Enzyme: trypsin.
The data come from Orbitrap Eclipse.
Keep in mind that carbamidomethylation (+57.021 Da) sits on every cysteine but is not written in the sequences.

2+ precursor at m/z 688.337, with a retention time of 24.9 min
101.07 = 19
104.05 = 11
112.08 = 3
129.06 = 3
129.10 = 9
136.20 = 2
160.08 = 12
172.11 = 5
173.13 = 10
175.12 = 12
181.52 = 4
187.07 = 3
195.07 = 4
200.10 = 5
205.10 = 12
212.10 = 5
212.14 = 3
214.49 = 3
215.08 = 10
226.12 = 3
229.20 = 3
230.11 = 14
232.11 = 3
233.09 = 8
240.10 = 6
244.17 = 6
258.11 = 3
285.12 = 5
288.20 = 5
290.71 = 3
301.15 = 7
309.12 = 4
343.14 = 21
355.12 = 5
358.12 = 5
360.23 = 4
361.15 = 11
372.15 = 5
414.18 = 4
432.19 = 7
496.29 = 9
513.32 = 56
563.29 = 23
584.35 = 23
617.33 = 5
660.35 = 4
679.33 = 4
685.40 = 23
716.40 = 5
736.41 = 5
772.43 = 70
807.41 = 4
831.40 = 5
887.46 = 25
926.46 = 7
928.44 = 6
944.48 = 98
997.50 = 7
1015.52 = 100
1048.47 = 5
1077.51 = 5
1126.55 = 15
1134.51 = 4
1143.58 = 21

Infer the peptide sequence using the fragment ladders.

The precursor is at m/z 688.337, its charge is 2+, and its neutral mass is 1374.659 Da.

y ladder (C-terminus first), start = water + proton (19.018):
y1 175.12: +156.10 = R
y2 288.20: +113.08 = L/I
y4 513.32: +225.12 = possibly P + Q (order not shown)
y5 584.35: +71.03 = A
y6 685.40: +101.05 = T
y7 772.43: +87.03 = S
y8 887.46: +115.03 = D
y9 944.48: +57.02 = G
y10 1015.52: +71.04 = A
y11 1143.58: +128.06 = Q
Step from the last y ion to MH+: 232.09 = possibly M + T (order not shown)

b ladder as read from the N-terminus, with a proton (1.007) as the base:
b2 233.09: +232.08 = possibly M + T (order not shown)
b3 361.15: +128.06 = Q
b4 432.19: +71.04 = A

What the steps support is <gap 232.08>QAGDSTA<gap 225.12>LR; they leave the rest open. Each L may be isoleucine.

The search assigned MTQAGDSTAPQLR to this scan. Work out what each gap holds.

232.08 = MT (calculated 232.088)
225.12 = PQ (calculated 225.111)
Calculated mass 1374.656 Da; observed 1374.659 Da.

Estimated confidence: almost certain
Ions assigned:
* 101.07 = Imm-Q
* 104.05 = Imm-M
* 129.06 = internal AG
* 172.11 = internal QA-CO
* 175.12 = y1+
* 200.10 = internal QA
* 205.10 = a2+
* 212.10 = internal TQ-H2O
* 215.08 = b2-H2O+
* 226.12 = internal PQ
* 230.11 = internal TQ
* 233.09 = b2+
* 288.20 = y2+
* 301.15 = internal TQA
* 343.14 = b3-H2O+
* 361.15 = b3+
* 372.15 = internal QAGD
* 414.18 = b4-H2O+
* 432.19 = b4+
* 496.29 = y4-NH3+
* 513.32 = y4+
* 563.29 = y11-H2O++
* 584.35 = y5+
* 679.33 = prec-H2O++
* 685.40 = y6+
* 772.43 = y7+
* 887.46 = y8+
* 926.46 = y9-H2O+
* 944.48 = y9+
* 997.50 = y10-H2O+
* 1015.52 = y10+
* 1126.55 = y11-NH3+
* 1143.58 = y11+